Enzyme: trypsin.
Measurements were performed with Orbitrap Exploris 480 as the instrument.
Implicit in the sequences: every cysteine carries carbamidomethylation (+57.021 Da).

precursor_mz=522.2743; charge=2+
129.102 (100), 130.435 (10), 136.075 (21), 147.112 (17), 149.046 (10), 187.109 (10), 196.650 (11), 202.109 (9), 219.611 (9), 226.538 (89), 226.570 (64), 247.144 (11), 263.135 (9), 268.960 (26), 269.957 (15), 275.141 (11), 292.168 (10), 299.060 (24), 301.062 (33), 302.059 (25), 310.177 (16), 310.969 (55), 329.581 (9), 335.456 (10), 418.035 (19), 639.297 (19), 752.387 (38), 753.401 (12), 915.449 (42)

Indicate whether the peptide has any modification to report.
Negative.

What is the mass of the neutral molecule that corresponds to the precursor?
Result 1042.534 Da; calc: (m/z − 1.00728) × 2.

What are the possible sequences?
KYLAEEYK
Probability correct: 99%

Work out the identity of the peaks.
| m/z | ion |
|---|---|
| 147.112 | y1 |
| 310.177 | y2 |
| 639.297 | y5 |
| 752.387 | y6 |
| 915.449 | y7 |
| 292.168 | b2 |
| 129.102 | y1-H2O |
| 275.141 | b2-NH3 |
| 136.075 | imm. Y |